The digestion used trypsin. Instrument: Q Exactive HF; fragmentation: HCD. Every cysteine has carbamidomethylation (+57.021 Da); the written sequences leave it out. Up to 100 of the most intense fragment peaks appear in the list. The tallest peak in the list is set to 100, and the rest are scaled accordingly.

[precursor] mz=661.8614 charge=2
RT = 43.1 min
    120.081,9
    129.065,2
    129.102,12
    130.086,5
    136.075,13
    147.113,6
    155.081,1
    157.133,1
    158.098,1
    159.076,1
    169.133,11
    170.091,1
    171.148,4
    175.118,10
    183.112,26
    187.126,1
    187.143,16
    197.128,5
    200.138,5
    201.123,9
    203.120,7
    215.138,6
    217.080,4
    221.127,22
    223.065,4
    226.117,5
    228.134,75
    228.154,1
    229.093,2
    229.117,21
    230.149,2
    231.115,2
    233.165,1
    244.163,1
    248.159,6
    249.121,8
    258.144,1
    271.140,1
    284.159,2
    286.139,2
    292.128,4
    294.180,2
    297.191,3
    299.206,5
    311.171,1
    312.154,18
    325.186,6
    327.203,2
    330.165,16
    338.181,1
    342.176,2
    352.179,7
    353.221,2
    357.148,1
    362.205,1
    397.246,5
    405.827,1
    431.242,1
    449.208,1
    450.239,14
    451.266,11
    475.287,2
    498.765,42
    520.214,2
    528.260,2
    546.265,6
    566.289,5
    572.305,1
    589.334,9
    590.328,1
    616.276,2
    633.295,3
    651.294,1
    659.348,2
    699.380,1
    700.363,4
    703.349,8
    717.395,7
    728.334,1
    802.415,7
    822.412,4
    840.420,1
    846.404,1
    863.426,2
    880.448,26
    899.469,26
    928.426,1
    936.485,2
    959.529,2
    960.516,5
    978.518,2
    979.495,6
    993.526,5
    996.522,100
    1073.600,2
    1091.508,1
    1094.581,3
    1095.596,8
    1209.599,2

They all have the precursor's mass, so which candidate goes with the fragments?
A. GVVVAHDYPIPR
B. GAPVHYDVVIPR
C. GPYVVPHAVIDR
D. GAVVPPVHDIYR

The peptide is GAVVPPVHDIYR (D).

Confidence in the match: 0.99
Labelled peaks: 129.065 -> b2; 136.075 -> imm. Y; 169.133 -> internal-VP-CO; 175.118 -> y1; 197.128 -> internal-VP; 200.138 -> a3; 201.123 -> internal-DI-CO; 228.134 -> b3; 229.117 -> internal-DI; 294.180 -> internal-VPP; 299.206 -> a4; 327.203 -> b4; 338.181 -> y2; 431.242 -> internal-PPVH; 450.239 -> y7++; 451.266 -> y3; 498.765 -> y8++; 546.265 -> internal-PPVHD; 566.289 -> y4; 659.348 -> internal-PPVHDI; 703.349 -> y5; 802.415 -> y6; 899.469 -> y7; 978.518 -> y8-H2O; 979.495 -> y8-NH3; 996.522 -> y8; 1095.596 -> y9